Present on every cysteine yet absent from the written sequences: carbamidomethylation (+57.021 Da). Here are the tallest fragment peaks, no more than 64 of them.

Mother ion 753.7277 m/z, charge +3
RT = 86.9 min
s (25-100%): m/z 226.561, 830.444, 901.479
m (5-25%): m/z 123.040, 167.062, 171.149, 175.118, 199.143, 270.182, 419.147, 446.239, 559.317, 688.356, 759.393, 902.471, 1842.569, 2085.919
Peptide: VVAVIGEIASSNSMAAAEIAEAR
Match probability: 90%
Mods: none; Chemical formula: C95H163N27O34S; Calculated mass: 2258.1576 Da; From protein: 4-hydroxy-3-methylbut-2-enyl diphosphate reductase (SAMN02745226_01631, A0A1M7T773); Position in protein: 85-107; Observed mass: 2258.161 Da; Order not fixed by the main ion series: V4-M14, A20-A22
Assigned peaks:
y1 +R: 175.118
y4 +AEA: 446.239
y5 +I: 559.317
y6 +E: 688.356
y7 +A: 759.393
y8 +A: 830.444
y9 +A: 901.479
b2 +VV: 199.143
b3 +A: 270.182
a2: 171.149

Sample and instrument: This one is from Fervidobacterium gondwanense DSM 13020. Peptides were generated by digestion with trypsin. MS/MS acquired on Orbitrap Exploris 480.